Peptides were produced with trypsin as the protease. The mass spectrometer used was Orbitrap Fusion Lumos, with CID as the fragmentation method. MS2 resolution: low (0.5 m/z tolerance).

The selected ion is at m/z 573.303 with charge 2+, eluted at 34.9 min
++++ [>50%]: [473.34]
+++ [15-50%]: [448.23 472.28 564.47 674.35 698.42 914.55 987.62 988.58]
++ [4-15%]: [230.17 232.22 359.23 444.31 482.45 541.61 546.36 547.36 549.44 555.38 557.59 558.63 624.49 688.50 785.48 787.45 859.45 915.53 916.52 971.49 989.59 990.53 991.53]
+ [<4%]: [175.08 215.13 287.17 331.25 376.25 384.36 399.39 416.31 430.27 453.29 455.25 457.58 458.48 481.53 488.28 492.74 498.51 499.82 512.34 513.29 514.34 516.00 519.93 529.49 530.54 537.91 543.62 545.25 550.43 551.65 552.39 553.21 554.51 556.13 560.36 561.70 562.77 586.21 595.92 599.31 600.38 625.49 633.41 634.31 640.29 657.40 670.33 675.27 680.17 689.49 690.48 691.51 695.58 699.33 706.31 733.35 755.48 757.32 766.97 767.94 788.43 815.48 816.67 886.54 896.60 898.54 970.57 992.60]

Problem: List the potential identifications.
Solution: [+229.1629]-ELPESEGR
ID confidence: 0.95

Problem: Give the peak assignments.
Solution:
914.55: b6
564.47: p-H2O++
698.42: b4
472.28: b2
448.23: y4
674.35: y6
232.22: y2
359.23: b1
787.45: y7
971.49: b7
915.53: b6 M+1
785.48: b5
444.31: a2
331.25: a1
886.54: a6
699.33: b4 M+1
675.27: y6 M+1
215.13: y2-NH3
657.40: y6-NH3
430.27: y4-H2O
788.43: y7 M+1

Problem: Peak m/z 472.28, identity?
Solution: The peak at m/z 472.28 is b2: the first 2 residues (EL), charge 1+.